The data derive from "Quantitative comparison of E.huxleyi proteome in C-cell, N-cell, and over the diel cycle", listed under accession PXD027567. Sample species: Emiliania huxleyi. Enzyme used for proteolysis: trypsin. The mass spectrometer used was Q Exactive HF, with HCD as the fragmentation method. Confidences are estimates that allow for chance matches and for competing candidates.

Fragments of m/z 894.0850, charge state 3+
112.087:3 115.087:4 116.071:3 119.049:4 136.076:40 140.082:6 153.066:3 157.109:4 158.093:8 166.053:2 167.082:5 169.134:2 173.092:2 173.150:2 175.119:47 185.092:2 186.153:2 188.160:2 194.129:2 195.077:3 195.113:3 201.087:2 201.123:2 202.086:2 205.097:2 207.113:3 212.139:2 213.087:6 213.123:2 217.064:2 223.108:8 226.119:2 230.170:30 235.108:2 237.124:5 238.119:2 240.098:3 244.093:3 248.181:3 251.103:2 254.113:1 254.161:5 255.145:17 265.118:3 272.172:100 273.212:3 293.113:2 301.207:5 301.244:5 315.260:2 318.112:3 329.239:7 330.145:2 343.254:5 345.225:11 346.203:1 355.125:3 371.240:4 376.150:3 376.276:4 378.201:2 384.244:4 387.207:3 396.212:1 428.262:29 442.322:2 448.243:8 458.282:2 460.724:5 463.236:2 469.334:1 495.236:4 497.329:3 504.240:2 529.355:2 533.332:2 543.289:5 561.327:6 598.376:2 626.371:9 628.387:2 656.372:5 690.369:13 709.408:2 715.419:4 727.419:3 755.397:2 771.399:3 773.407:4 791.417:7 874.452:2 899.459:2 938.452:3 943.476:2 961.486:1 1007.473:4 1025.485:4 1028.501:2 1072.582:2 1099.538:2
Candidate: [+229.1629]-AM[+15.9949]LETM[+15.9949]SYETYAEQDLDGVPR
Certainty: 0.99
Mods: a TMT 6/10/11-plex tag on the N-terminus, oxidation on M2 and oxidation on M6; Chemical formula: C111[13C]4H179N26[15N]O42S2; Calculated mass: 2679.2247 Da; Backbone bonds with an ion: 17 of 20; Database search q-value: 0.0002; Source protein: Malonyl-CoA:ACP transacylase (MAT) domain-containing protein (EHUX00137_LOCUS24802, A0A6V2SLW3); Protein positions: 78-98; Organism: Emiliania huxleyi
Assigned peaks:
m/z 112.09: imm R-NH3
m/z 136.08: imm Y
m/z 157.11: y1-H2O
m/z 158.09: y1-NH3
m/z 173.09: internal-AE-CO
m/z 175.12: y1
m/z 201.09: internal-AE
m/z 207.11: internal-YA-CO
m/z 223.11: internal-SY-CO
m/z 230.17: intact tag
m/z 235.11: internal-YA
m/z 237.12: internal-TY-CO
m/z 244.09: internal-QD
m/z 251.10: internal-SY
m/z 254.16: y2-H2O
m/z 255.15: y2-NH3
m/z 265.12: internal-TY
m/z 272.17: y2
m/z 273.21: a1
m/z 293.11: internal-YE
m/z 301.21: b1
m/z 371.24: y3
m/z 384.24: b2-CH4SO
m/z 428.26: y4
m/z 448.24: b2
m/z 497.33: b3-CH4SO
m/z 533.33: a3
m/z 543.29: y5
m/z 561.33: b3
m/z 626.37: b4-CH4SO
m/z 656.37: y6
m/z 690.37: b4
m/z 727.42: b5-CH4SO
m/z 771.40: y7
m/z 773.41: b5-H2O
m/z 791.42: b5
m/z 874.45: b6-CH4SO
m/z 899.46: y8
m/z 938.45: b6
m/z 961.49: b7-CH4SO
m/z 1007.47: b7-H2O
m/z 1025.49: b7
m/z 1028.50: y9
m/z 1099.54: y10